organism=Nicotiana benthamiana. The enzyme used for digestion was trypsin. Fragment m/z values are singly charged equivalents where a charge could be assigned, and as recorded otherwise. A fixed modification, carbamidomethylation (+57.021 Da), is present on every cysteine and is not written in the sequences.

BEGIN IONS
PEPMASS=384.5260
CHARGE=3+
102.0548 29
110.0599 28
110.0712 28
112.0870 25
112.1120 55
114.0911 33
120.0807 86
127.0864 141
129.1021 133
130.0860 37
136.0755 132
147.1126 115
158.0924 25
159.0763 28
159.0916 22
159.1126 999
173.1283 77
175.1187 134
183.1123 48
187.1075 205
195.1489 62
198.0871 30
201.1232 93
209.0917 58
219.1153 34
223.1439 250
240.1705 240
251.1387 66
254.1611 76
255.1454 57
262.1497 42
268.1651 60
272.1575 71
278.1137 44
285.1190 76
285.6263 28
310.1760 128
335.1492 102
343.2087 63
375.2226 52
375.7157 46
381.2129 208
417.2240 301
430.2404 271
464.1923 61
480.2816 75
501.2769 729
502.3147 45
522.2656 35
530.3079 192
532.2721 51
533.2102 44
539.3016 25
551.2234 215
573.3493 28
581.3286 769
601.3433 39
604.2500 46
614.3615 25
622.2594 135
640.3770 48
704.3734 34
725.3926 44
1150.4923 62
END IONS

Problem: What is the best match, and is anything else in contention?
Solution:
#1 RPYLASECR	firm

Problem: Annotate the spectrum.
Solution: E immonium = 102.0548; R-NH3 immonium = 112.0870; Y immonium = 136.0755; y(1)-NH3 = 158.0924; y(1) = 175.1187; b(2) = 254.1611; y(2) = 335.1492; b(3) = 417.2240; y(3) = 464.1923; a(4) = 502.3147; b(4) = 530.3079; y(4)-H2O = 533.2102; y(4) = 551.2234; a(5) = 573.3493; b(5) = 601.3433; y(5)-H2O = 604.2500; y(5) = 622.2594

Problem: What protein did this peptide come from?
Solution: Pre-mRNA-splicing factor ISY1 homolog (LOC104234644, A0A1U7XJ83, Nicotiana sylvestris), residues 30 to 38 (not unique: other genes encoding it, 2).